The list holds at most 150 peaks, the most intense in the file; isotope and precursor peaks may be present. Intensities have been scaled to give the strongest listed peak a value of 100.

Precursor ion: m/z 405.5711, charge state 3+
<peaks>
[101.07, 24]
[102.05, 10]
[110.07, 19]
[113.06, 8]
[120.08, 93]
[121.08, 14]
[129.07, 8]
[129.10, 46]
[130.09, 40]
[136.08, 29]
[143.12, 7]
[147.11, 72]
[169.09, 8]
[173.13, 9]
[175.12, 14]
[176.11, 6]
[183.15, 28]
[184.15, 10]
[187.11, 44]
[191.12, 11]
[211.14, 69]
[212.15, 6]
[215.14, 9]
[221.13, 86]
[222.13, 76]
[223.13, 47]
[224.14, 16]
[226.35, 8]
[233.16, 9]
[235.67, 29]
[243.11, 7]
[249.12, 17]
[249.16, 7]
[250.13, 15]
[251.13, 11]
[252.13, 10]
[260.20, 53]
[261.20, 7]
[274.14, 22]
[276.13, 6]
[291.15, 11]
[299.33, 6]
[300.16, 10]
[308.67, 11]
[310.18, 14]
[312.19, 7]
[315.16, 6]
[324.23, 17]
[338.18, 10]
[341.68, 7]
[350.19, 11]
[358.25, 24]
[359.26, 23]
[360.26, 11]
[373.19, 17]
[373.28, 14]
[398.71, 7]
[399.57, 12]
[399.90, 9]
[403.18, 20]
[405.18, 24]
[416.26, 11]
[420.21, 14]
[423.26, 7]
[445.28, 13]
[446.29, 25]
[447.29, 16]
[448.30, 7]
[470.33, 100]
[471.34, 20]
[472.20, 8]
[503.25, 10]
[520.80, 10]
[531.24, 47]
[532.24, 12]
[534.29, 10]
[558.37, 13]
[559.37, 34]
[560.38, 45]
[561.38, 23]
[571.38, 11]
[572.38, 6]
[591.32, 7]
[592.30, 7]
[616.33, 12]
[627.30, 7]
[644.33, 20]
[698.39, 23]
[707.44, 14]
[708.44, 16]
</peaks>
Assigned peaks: Imm-Q at 101.07 | Imm-E at 102.05 | y1-18 at 129.10 | y1-17 at 130.09 | y1 at 147.11 | y4^2 at 235.67 | y2 at 260.20 | y2 M+1 at 261.20 | b2 at 274.14 | internal-LTP at 312.19 | internal-PLI at 324.23 | b6^2 at 373.19 | y3 at 373.28 | p-18^3 at 399.57 | p-18^3 M+1 at 399.90 | b3 at 403.18 | y4 at 470.33 | y4 M+1 at 471.34 | a4 at 503.25 | b4 at 531.24 | b4 M+1 at 532.24 | y5 at 571.38 | y5 M+1 at 572.38 | a5 at 616.33 | b5-17 at 627.30 | b5 at 644.33
Best candidate: SK(+58.01)EQLTPLIK
Probability correct: 75%
Neutral mass: 1213.691 Da

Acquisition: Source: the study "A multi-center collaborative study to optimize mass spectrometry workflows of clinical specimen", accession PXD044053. Source species: Homo sapiens. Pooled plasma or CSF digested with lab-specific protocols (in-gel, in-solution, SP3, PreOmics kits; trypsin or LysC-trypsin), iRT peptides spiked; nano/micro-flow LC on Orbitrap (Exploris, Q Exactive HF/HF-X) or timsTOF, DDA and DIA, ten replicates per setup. The protein sample was treated with trypsin for digestion. Fragmented by HCD.